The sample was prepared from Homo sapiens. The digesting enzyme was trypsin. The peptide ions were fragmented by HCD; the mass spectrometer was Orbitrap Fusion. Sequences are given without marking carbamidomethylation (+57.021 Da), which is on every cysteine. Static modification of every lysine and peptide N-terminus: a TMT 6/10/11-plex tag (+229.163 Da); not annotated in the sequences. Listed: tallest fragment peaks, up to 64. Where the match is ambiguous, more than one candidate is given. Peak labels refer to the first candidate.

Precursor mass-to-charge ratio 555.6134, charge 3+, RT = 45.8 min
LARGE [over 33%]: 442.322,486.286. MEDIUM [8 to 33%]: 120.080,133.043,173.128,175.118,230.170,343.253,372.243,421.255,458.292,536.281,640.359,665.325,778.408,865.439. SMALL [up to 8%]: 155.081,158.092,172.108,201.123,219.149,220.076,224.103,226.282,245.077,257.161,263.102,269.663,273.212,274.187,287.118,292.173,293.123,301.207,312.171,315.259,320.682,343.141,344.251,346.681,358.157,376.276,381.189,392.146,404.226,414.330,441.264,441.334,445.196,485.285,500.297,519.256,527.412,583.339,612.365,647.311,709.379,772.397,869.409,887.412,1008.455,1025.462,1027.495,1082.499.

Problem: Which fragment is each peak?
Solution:
  175.12 y(1)
  274.19 y(2)
  421.26 y(3)
  536.28 y(4)
  665.33 y(5)
  778.41 y(6)
  865.44 y(7)
  1025.46 y(8)
  1082.50 y(9)
  301.21 b(1)
  372.24 b(2)
  486.29 b(3)
  583.34 b(4)
  640.36 b(5)
  158.09 y(1)-NH3
  257.16 y(2)-NH3
  404.23 y(3)-NH3
  519.26 y(4)-NH3
  869.41 b(7)-H2O
  273.21 a(1)
  344.25 a(2)
  458.29 a(3)
  612.37 a(5)
  155.08 int. PG
  173.13 int. SL-CO
  201.12 int. SL
  245.08 int. ED
  263.10 int. DF
  358.16 int. LED
  392.15 int. EDF
  120.08 immonium F
  133.04 immonium C(cam)
  230.17 whole tag

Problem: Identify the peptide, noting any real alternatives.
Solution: AANPGCSLEDFVR
Confidence: firm, 99%
Lower-ranked matches: none

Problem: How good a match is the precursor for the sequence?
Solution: With a calculated m/z of 555.6136, the error comes to -0.4 ppm.

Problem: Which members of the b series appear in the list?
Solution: b1, b2, b3, b4 and b5.

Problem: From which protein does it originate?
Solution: Rab3 GTPase-activating protein catalytic subunit (RAB3GAP1, Q15042), residues 688 to 700.

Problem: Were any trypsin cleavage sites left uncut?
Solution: The peptide contains none.